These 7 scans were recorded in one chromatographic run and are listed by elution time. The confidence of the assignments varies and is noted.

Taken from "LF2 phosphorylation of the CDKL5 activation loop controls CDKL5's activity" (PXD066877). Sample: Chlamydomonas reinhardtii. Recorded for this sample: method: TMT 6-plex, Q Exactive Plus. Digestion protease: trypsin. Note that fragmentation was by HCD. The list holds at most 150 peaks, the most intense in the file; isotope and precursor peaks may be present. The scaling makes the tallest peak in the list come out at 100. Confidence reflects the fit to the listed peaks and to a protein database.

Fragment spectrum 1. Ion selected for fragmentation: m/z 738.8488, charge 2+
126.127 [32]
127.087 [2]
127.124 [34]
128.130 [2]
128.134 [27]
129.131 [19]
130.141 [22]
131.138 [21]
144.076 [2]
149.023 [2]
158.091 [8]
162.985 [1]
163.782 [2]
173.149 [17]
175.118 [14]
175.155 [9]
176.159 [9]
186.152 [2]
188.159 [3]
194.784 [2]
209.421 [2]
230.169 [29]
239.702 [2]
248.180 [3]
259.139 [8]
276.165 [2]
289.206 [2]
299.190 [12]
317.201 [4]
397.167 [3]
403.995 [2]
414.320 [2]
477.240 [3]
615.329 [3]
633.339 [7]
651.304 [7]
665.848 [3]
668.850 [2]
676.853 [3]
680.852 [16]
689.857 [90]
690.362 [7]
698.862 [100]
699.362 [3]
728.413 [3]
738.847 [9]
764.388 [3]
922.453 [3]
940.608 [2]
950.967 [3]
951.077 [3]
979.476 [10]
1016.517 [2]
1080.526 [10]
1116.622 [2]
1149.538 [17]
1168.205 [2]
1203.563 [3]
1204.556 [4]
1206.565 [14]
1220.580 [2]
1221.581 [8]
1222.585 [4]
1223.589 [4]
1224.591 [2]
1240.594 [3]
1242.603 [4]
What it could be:
1) (tmt)-S(ph)TGGTISSGGSTR, probability 98%
Matched peaks:
  689.857 precursor-H3PO4(2+)
  127.124 tag reporter
  126.127 tag reporter
  230.169 intact tag
  128.134 tag reporter
  130.141 tag reporter
  131.138 tag reporter
  129.131 tag reporter
  175.118 y1
  979.476 y11
  1080.526 y12
  738.847 precursor(2+)
  259.139 y2-NH3
  158.091 y1-NH3
  690.362 precursor-H3PO4(2+) 13C
  651.304 y7
  477.240 y5
  615.329 b5-H3PO4
  764.388 y8
  397.167 b1
  922.453 y10
  728.413 b6-H3PO4
  1016.517 b10-H3PO4
  276.165 y2
  128.130 tag reporter

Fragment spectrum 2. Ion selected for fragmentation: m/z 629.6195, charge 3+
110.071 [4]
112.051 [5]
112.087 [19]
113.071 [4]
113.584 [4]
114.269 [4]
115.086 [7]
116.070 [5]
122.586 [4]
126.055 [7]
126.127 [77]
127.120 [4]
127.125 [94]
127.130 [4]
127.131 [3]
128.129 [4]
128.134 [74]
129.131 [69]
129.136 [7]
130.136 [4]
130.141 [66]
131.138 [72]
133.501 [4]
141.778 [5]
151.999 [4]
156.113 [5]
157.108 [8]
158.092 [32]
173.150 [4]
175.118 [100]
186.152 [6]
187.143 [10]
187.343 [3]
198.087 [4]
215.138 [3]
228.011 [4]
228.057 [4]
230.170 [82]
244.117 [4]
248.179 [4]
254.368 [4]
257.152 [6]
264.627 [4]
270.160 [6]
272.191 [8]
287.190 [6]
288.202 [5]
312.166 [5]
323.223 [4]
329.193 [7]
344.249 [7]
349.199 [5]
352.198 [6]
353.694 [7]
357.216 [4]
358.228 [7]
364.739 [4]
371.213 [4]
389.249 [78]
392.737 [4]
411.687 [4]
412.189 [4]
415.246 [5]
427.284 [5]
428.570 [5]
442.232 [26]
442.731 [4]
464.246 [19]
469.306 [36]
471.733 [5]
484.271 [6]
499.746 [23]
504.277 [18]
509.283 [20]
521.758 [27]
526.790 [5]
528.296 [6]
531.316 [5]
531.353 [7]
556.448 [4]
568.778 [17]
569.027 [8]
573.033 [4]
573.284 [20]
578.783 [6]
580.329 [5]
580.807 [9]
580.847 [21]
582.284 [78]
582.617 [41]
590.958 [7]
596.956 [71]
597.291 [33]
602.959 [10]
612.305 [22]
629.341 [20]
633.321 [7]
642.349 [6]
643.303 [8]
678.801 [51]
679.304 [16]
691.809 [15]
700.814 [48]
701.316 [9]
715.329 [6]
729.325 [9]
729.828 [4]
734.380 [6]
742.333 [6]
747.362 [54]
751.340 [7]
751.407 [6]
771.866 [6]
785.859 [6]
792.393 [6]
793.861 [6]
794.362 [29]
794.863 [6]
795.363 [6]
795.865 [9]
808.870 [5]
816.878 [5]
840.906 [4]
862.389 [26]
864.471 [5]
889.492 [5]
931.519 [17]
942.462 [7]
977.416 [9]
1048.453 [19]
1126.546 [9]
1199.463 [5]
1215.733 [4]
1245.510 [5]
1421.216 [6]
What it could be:
1) (tmt)-GATS(ph)GRADDNEDTIR, probability 50%
2) (tmt)-GAT(ph)SGRADDNEDTIR, probability 50%
Matched peaks under the best match:
  175.118 y1
  127.125 tag reporter
  230.170 intact tag
  389.249 y3
  126.127 tag reporter
  128.134 tag reporter
  131.138 tag reporter
  596.956 precursor-H3PO4(3+)
  129.131 tag reporter
  130.141 tag reporter
  747.362 y6
  700.814 b12-H3PO4(2+)
  597.291 precursor-H3PO4(3+) 13C
  158.092 y1-NH3
  521.758 b9-H3PO4(2+)
  862.389 y7
  112.087 imm(R-NH3)
  464.246 b8-H3PO4(2+)
  1048.453 y9
  504.277 y4
  701.316 b12-H3PO4(2+) 13C
  977.416 y8
  643.303 b11-H3PO4(2+)
  157.108 y1-H2O
  751.340 b13-H3PO4(2+)
  358.228 b2
  633.321 y5
  129.136 tag reporter
  578.783 b10-H3PO4(2+)
  528.296 b4-H3PO4
  287.190 b1
  288.202 y2
  128.129 tag reporter
  130.136 tag reporter
  127.130 tag reporter
  127.120 tag reporter
  371.213 b6-H3PO4(2+)
  411.687 b6-NH3(2+)
  127.131 tag reporter

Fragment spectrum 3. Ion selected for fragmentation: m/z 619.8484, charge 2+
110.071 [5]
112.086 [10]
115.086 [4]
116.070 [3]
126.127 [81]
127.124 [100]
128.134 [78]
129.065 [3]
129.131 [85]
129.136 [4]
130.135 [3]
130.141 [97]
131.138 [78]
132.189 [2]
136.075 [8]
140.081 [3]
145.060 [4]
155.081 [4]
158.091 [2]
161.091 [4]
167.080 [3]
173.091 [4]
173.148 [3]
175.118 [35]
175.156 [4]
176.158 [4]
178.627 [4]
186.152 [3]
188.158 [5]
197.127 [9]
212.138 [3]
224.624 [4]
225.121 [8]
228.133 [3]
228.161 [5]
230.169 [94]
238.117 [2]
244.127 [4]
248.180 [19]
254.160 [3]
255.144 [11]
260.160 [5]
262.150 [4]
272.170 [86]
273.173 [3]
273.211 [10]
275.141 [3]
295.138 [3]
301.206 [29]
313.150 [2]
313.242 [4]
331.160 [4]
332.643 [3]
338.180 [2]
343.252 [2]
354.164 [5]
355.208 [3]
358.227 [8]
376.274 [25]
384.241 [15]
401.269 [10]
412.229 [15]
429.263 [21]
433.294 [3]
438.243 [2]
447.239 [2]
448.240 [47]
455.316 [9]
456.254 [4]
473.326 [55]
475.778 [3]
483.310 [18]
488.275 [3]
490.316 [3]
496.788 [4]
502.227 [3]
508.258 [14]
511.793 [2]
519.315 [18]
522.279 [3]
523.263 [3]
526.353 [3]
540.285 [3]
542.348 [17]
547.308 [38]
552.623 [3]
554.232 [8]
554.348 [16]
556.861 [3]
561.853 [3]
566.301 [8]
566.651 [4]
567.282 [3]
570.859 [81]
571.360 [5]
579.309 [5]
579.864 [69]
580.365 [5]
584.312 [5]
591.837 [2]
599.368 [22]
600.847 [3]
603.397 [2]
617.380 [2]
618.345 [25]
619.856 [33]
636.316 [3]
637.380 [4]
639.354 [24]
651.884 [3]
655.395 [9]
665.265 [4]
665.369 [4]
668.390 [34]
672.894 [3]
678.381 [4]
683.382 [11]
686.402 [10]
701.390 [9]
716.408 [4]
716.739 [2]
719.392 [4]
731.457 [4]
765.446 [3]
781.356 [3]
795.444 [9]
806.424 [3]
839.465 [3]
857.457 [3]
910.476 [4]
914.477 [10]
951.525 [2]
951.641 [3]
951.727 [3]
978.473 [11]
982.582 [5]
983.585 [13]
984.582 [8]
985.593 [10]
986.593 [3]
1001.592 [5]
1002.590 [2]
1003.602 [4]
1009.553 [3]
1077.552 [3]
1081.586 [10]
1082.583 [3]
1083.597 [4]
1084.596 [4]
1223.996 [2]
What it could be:
1) (tmt)-AGALGS(ph)PK(tmt), probability 99%
Matched peaks:
  127.124 tag reporter
  130.141 tag reporter
  230.169 intact tag
  129.131 tag reporter
  126.127 tag reporter
  570.859 precursor-H3PO4(2+)
  131.138 tag reporter
  128.134 tag reporter
  473.326 y2
  668.390 b6-H3PO4
  301.206 b1
  376.274 y1
  599.368 b5
  429.263 b3
  542.348 b4
  273.211 a1
  401.269 a3
  455.316 y2-H2O
  358.227 b2
  571.360 precursor-H3PO4(2+) 13C
  129.136 tag reporter
  130.135 tag reporter
  765.446 b7-H3PO4

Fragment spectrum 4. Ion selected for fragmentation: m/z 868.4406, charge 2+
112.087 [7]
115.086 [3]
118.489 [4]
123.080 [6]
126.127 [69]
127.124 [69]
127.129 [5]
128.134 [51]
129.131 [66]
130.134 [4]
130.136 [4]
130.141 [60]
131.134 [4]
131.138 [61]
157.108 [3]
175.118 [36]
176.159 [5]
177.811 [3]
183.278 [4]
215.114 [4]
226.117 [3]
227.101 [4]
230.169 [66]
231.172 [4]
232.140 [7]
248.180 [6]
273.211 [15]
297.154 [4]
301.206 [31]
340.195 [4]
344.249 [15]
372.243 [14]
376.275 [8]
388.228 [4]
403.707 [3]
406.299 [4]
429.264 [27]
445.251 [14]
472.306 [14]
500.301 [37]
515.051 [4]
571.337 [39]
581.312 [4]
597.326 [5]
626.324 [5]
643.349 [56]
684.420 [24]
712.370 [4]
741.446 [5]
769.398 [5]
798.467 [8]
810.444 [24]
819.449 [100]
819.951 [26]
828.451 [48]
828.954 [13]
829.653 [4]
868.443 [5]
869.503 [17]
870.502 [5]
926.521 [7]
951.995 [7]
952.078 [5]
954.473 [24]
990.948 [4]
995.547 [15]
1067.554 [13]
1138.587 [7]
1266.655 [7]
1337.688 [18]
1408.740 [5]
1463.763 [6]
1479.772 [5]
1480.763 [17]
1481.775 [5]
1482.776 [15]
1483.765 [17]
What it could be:
1) (tmt)-AAGAALGGAGS(ph)PTGGVGR, probability 99%
Matched peaks:
  819.449 precursor-H3PO4(2+)
  127.124 tag reporter
  126.127 tag reporter
  129.131 tag reporter
  230.169 intact tag
  131.138 tag reporter
  130.141 tag reporter
  643.349 y7
  128.134 tag reporter
  571.337 b5
  500.301 b4
  175.118 y1
  301.206 b1
  429.264 b3
  819.951 precursor-H3PO4(2+) 13C
  684.420 b6
  954.473 y12-H3PO4
  1337.688 y17-H3PO4
  344.249 a2
  995.547 b11-H3PO4
  273.211 a1
  445.251 y5
  372.243 b2
  472.306 a4
  1067.554 y13-H3PO4
  798.467 b8
  1138.587 y14-H3PO4
  112.087 imm(R-NH3)
  1266.655 y16-H3PO4
  232.140 y2
  926.521 b10
  1463.763 b17-H3PO4
  626.324 y7-NH3
  769.398 y9-H3PO4
  127.129 tag reporter
  741.446 b7
  712.370 y8-H3PO4
  388.228 y4
  215.114 y2-NH3
  130.136 tag reporter
  131.134 tag reporter
  231.172 intact tag 13C
  130.134 tag reporter
  157.108 y1-H2O

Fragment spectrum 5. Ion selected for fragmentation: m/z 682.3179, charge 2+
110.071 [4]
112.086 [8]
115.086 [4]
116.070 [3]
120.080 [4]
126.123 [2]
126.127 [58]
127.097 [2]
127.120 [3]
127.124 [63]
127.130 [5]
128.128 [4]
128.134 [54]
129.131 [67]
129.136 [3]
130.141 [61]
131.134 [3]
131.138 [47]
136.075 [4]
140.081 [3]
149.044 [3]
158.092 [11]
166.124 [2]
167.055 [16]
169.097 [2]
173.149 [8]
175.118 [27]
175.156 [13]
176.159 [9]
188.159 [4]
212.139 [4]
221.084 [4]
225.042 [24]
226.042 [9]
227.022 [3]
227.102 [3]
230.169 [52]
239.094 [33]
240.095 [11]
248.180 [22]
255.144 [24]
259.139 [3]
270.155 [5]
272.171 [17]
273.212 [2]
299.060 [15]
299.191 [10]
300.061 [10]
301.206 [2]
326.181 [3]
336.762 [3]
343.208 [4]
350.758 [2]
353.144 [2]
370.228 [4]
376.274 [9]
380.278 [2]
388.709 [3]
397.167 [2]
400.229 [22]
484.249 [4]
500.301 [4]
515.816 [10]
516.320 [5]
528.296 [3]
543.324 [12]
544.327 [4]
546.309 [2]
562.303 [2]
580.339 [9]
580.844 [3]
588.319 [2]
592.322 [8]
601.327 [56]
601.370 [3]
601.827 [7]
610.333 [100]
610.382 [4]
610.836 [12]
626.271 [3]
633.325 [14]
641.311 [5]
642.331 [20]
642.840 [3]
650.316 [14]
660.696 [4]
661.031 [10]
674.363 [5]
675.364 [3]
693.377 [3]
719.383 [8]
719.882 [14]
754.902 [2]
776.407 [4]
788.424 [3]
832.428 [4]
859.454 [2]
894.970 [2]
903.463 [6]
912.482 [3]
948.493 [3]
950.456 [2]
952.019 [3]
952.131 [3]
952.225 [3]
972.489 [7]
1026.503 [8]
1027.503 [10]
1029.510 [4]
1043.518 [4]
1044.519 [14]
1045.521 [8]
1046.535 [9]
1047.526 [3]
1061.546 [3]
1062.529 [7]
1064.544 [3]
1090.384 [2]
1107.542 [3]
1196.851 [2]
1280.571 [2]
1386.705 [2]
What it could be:
1) (tmt)-S(ph)ASAFTM(ox)APR, probability 75%
2) (tmt)-SASAFT(ph)M(ox)APR, probability 10%
Matched peaks under the best match:
  129.131 tag reporter
  127.124 tag reporter
  130.141 tag reporter
  126.127 tag reporter
  128.134 tag reporter
  230.169 intact tag
  131.138 tag reporter
  175.118 y1
  255.144 y2-NH3
  272.171 y2
  633.325 precursor-H3PO4(2+)
  650.316 precursor-CH4SO(2+)
  158.092 y1-NH3
  112.086 imm(R-NH3)
  903.463 y9-CH4SO
  127.130 tag reporter
  674.363 y6-CH4SO
  120.080 imm(F)
  343.208 y3
  832.428 y8-CH4SO
  776.407 b6-H3PO4
  370.228 b2-H3PO4
  128.128 tag reporter
  129.136 tag reporter
  528.296 b4-H3PO4
  675.364 y6-CH4SO 13C
  131.134 tag reporter
  127.120 tag reporter
  326.181 y3-NH3
  626.271 b4
  126.123 tag reporter
  397.167 b1

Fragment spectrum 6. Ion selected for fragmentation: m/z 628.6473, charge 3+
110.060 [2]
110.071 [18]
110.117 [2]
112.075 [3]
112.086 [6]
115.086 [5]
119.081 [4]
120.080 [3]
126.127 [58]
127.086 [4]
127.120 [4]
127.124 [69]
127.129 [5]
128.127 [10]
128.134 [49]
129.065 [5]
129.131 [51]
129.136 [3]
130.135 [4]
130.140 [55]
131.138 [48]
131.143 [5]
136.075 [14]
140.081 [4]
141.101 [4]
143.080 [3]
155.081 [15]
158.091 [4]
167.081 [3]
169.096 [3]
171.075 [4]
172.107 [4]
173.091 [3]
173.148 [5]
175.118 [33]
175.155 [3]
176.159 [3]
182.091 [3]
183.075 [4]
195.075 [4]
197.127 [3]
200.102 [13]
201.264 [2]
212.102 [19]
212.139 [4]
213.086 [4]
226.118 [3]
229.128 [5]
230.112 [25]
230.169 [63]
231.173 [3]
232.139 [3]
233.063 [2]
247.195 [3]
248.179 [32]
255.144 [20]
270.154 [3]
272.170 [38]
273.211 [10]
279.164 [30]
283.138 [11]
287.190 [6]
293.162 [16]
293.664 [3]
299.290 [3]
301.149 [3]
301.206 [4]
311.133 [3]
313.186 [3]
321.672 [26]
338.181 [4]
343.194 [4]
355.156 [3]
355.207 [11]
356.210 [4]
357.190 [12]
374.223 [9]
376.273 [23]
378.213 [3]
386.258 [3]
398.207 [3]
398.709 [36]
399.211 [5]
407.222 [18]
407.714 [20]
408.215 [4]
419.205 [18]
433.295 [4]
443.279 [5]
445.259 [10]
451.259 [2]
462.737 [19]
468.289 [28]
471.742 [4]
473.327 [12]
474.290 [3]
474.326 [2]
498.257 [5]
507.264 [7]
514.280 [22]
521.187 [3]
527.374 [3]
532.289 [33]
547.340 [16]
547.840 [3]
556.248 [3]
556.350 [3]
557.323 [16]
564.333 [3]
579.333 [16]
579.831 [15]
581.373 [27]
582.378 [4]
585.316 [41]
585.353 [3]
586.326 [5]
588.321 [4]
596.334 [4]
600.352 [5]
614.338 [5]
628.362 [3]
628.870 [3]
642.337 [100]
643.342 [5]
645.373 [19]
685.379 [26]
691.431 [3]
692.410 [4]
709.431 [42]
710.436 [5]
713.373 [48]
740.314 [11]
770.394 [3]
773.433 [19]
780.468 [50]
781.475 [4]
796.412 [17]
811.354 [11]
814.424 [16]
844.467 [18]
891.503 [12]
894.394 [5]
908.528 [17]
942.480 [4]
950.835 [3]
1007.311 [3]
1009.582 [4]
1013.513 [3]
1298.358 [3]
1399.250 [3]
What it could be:
1) (tmt)-GSAS(ph)AGATQAQLLM(ox)PR, probability 99%
Matched peaks:
  642.337 b6-H3PO4
  127.124 tag reporter
  230.169 intact tag
  126.127 tag reporter
  130.140 tag reporter
  129.131 tag reporter
  780.468 y7-CH4SO
  128.134 tag reporter
  713.373 b7-H3PO4
  131.138 tag reporter
  709.431 y6-CH4SO
  585.316 b5-H3PO4
  272.170 y2
  532.289 y4
  175.118 y1
  468.289 y4-CH4SO
  581.373 y5-CH4SO
  230.112 internal-GAT
  514.280 b4-H3PO4
  255.144 y2-NH3
  645.373 y5
  212.102 internal-GAT-H2O
  773.433 y6
  419.205 y3
  844.467 y7
  908.528 y8-CH4SO
  814.424 b8-H3PO4
  200.102 internal-AGA
  355.207 y3-CH4SO
  811.354 b7
  740.314 b6
  283.138 internal-ATQ-H2O
  445.259 b3
  128.127 tag reporter
  374.223 b2
  112.086 imm(R-NH3)
  287.190 b1
  127.129 tag reporter
  643.342 b6-H3PO4 13C
  894.394 b8-H2O
  131.143 tag reporter
  710.436 y6-CH4SO 13C
  356.210 y3-CH4SO 13C
  127.120 tag reporter
  781.475 y7-CH4SO 13C
  942.480 b9-H3PO4
  158.091 y1-NH3
  130.135 tag reporter
  582.378 y5-CH4SO 13C
  129.136 tag reporter
  231.173 intact tag 13C
  1013.513 b10-H3PO4
  313.186 internal-AQL
  301.149 internal-ATQ

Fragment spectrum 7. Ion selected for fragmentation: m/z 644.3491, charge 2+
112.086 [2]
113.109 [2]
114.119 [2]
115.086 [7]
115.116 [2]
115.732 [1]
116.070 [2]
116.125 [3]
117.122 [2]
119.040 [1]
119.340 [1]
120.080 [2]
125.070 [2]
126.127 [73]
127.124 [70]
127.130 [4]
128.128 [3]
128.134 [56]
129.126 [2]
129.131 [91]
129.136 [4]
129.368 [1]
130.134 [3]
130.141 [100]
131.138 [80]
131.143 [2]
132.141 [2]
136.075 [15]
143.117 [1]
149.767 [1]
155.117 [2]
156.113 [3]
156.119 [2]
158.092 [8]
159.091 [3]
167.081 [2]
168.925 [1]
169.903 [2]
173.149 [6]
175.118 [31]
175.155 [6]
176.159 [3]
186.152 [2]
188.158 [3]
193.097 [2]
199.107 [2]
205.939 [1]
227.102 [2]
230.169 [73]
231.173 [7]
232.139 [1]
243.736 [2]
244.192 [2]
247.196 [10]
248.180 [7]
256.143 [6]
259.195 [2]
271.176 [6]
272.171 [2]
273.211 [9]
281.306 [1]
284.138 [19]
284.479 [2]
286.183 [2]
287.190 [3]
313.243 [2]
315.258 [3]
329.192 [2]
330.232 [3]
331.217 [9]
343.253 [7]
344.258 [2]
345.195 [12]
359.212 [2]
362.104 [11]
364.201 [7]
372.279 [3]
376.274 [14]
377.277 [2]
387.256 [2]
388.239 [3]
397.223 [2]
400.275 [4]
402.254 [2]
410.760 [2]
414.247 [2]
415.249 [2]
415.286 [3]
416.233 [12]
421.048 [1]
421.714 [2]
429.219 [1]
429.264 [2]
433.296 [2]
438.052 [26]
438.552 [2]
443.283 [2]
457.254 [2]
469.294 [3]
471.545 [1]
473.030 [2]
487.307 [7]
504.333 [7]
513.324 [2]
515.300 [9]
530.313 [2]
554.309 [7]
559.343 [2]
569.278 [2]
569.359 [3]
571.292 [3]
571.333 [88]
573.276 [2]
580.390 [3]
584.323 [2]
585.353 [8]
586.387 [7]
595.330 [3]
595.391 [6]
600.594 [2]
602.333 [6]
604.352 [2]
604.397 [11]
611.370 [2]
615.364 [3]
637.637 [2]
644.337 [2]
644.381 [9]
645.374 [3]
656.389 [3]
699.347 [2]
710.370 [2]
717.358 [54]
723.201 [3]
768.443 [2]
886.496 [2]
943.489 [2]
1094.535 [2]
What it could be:
1) (tmt)-DAVSDPWIR, probability 95%
Matched peaks:
  130.141 tag reporter
  129.131 tag reporter
  571.333 y4
  131.138 tag reporter
  230.169 intact tag
  126.127 tag reporter
  127.124 tag reporter
  128.134 tag reporter
  717.358 b5
  175.118 y1
  416.233 b2
  345.195 b1
  515.300 b3
  158.092 y1-NH3
  554.309 y4-NH3
  231.173 intact tag 13C
  487.307 a3
  602.333 b4
  271.176 y2-NH3
  129.136 tag reporter
  127.130 tag reporter
  130.134 tag reporter
  159.091 imm(W)
  388.239 a2
  128.128 tag reporter
  112.086 imm(R-NH3)
  397.223 internal-PWI
  457.254 y3-NH3
  131.143 tag reporter
  129.126 tag reporter
  584.323 b4-H2O
  699.347 b5-H2O
  943.489 y8
  132.141 tag reporter 13C